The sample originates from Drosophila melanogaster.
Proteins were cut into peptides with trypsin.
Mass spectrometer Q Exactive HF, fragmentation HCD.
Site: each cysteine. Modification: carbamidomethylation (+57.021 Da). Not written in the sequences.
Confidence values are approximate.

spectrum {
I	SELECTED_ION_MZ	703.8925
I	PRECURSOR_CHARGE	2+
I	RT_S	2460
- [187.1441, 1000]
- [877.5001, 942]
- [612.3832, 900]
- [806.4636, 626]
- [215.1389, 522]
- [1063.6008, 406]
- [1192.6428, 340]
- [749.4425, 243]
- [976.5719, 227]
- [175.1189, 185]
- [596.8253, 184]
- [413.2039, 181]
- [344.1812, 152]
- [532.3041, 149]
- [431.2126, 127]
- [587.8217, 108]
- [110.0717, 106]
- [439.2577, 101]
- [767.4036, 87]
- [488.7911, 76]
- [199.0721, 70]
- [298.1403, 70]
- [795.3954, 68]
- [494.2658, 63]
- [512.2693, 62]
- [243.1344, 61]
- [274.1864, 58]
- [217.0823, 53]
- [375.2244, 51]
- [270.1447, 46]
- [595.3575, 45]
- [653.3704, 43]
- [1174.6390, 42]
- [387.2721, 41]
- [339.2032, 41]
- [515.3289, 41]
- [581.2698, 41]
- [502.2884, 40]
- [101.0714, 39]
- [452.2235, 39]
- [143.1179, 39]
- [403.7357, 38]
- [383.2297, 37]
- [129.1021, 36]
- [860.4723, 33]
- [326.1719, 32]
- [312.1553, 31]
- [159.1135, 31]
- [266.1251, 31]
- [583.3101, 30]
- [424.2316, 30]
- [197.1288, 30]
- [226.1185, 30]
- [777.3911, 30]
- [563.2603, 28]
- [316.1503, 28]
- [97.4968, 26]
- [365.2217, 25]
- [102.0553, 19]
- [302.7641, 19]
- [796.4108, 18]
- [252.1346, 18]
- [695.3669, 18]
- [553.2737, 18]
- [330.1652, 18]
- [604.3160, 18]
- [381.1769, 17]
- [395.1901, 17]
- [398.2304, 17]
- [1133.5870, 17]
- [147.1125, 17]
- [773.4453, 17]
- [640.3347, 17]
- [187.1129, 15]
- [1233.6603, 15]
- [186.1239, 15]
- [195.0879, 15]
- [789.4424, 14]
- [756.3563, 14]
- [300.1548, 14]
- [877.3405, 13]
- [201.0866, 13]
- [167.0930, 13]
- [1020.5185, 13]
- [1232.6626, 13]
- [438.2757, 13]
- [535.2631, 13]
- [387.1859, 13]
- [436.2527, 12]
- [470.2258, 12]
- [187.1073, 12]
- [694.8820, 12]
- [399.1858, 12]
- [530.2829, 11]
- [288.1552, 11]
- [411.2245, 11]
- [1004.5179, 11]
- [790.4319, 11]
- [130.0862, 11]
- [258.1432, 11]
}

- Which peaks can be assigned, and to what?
  175.1189 y1, 274.1864 y2, 387.2721 y3, 515.3289 y4, 612.3832 y5, 749.4425 y6, 375.2244 y6^2, 806.4636 y7, 403.7357 y7^2, 877.5001 y8, 439.2577 y8^2, 976.5719 y9, 488.7911 y9^2, 1063.6008 y10, 532.3041 y10^2, 1192.6428 y11, 596.8253 y11^2, 653.3704 y12^2, 215.1389 b2, 344.1812 b3, 431.2126 b4, 530.2829 b5, 795.3954 b8, 1020.5185 b10, 1133.5870 b11, 1232.6626 b12, 595.3575 y5-NH3, 789.4424 y7-NH3, 860.4723 y8-NH3, 1174.6390 y11-H2O, 587.8217 y11-H2O^2, 197.1288 b2-H2O, 326.1719 b3-H2O, 413.2039 b4-H2O, 512.2693 b5-H2O, 583.3101 b6-H2O, 640.3347 b7-H2O, 777.3911 b8-H2O, 187.1441 a2, 502.2884 a5, 767.4036 a8, 694.8820 precursor-H2O^2, 159.1135 internal-SV-CO, 167.0930 internal-GH-CO, 187.1073 internal-SV, 195.0879 internal-GH, 199.0721 internal-ES-H2O, 217.0823 internal-ES, 226.1185 internal-PQ, 243.1344 internal-LE, 258.1432 internal-SVA, 266.1251 internal-AGH, 298.1403 internal-ESV-H2O, 312.1553 internal-LES-H2O, 316.1503 internal-ESV, 330.1652 internal-LES, 339.2032 internal-PQI, 387.1859 internal-ESVA, 101.0714 imm(Q), 102.0553 imm(E), 110.0717 imm(H), 1233.6603 b12 isotope

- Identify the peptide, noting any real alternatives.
  1. TLESVAGHPQIVR (99%)

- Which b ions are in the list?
  b2, b3, b4, b5, b8, b10, b11 and b12.